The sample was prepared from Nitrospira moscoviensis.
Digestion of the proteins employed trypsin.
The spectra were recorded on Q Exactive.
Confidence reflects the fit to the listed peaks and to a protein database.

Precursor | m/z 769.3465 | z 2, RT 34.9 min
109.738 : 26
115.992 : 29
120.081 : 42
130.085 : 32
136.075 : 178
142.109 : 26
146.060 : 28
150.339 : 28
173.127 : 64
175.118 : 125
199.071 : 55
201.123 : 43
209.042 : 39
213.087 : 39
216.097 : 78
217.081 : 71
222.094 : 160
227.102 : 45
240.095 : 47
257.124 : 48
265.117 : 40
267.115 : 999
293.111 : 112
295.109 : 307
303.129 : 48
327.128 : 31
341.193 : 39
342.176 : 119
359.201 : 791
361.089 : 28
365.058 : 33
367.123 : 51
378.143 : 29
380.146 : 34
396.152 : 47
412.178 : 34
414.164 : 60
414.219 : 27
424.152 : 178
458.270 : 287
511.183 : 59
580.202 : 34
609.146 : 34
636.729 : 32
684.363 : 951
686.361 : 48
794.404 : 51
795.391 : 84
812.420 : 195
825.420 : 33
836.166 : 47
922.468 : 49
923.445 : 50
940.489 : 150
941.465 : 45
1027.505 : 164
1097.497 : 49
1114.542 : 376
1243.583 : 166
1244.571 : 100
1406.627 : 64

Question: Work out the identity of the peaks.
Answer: 175.118 (y1), 359.201 (y3), 458.270 (y4), 684.363 (y6), 812.420 (y7), 1027.505 (y9), 1114.542 (y10), 1243.583 (y11), 295.109 (b2), 424.152 (b3), 511.183 (b4), 341.193 (y3-H2O), 342.176 (y3-NH3), 794.404 (y7-H2O), 795.391 (y7-NH3), 922.468 (y8-H2O), 923.445 (y8-NH3), 580.202 (b5-H2O), 267.115 (a2), 396.152 (a3), 199.071 (ES-H2O internal), 216.097 (SQ internal), 217.081 (ES internal), 227.102 (PE internal), 257.124 (QQ internal), 265.117 (YE-CO internal), 293.111 (YE internal), 303.129 (SSQ internal), 136.075 (Imm-Y)

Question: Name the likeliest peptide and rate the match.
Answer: MYESSQQPEVPSR
Confidence in the match: high
Lower-ranked matches: n/a

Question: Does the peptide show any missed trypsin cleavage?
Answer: None present.

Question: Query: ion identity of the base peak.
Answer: The annotation at m/z 267.115 is a2, which stands for the first 2 residues (MY), charge 1+, minus CO.